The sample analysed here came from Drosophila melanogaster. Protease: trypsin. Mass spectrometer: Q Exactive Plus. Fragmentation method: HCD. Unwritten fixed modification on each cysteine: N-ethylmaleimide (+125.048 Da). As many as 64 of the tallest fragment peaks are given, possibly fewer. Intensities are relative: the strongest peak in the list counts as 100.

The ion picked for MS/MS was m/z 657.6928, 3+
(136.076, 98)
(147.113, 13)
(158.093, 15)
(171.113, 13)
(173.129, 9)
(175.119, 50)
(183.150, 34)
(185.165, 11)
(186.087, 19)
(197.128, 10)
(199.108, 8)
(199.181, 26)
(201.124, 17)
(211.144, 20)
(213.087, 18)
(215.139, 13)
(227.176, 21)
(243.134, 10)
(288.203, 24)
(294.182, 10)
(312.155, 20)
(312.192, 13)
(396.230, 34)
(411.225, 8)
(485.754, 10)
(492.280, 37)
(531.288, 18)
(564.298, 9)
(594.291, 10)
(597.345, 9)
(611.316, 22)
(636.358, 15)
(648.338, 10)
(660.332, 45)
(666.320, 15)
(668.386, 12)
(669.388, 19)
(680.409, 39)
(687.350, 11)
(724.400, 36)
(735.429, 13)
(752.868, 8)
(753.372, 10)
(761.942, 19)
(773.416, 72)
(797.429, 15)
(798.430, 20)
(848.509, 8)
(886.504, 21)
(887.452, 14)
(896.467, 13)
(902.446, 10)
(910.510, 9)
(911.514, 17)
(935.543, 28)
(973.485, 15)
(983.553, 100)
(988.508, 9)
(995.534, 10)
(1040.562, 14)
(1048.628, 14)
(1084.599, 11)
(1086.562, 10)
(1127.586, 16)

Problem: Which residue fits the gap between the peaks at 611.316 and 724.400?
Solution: The peaks are 113.084 apart, matching leucine or isoleucine (L/I) with residue mass 113.084.

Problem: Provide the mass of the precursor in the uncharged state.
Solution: 1970.057 Da. Working: subtract the proton mass 1.00728 from the m/z, then multiply by 3.

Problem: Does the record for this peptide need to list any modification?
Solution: No, none to report.

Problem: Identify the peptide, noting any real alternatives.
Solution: NPQTGLIYTPLIENEIR
Estimated probability: 99%

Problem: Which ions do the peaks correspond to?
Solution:
175.119 → y1
288.203 → y2
531.288 → y4
660.332 → y5
773.416 → y6
886.504 → y7
983.553 → y8
492.280 → y8(2+)
1084.599 → y9
611.316 → b6
724.400 → b7
988.508 → b9
158.093 → y1-NH3
594.291 → b6-NH3
171.113 → int(GL)
183.150 → int(PL-CO)
199.108 → int(TP)
199.181 → int(LI-CO)
211.144 → int(PL)
215.139 → int(IE-CO)
227.176 → int(LI)
243.134 → int(IE)
294.182 → int(TPL-H2O)
312.192 → int(TPL)
136.076 → imm(Y)

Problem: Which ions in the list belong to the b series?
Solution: b6, b7 and b9.

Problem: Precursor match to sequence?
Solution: Taking 657.6897 as the calculated m/z, the error equals +4.7 ppm.